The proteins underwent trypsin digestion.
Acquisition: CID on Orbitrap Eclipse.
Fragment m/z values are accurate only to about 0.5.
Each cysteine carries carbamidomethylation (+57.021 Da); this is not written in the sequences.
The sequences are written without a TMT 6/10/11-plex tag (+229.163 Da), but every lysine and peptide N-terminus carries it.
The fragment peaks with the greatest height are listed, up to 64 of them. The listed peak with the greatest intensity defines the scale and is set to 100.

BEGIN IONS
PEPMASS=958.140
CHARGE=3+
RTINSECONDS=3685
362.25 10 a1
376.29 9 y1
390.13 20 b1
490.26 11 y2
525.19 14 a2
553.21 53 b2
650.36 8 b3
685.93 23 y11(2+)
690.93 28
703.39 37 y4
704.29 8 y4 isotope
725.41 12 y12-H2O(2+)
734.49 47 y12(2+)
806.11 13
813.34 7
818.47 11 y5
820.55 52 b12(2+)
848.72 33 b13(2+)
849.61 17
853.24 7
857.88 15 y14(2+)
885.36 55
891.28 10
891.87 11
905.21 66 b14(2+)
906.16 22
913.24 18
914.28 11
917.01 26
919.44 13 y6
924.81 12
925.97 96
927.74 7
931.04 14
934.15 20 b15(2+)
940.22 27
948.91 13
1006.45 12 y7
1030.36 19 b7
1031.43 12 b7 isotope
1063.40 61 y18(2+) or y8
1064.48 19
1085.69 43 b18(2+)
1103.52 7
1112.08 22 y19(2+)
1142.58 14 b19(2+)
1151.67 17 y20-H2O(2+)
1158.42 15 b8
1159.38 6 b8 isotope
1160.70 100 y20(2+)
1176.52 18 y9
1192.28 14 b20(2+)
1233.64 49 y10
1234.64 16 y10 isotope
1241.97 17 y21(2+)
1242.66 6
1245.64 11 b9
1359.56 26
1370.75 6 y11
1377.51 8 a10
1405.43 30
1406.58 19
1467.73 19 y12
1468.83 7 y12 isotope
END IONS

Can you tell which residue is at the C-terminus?
K, that is, lysine.

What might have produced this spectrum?
CYPPPSVQSCPHGLGSTDNVNK - confident, 99%

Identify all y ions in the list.
y1, y2, y4, y5, y6, y7, y9, y10, y11, y12, y14, y19, y20 and y21.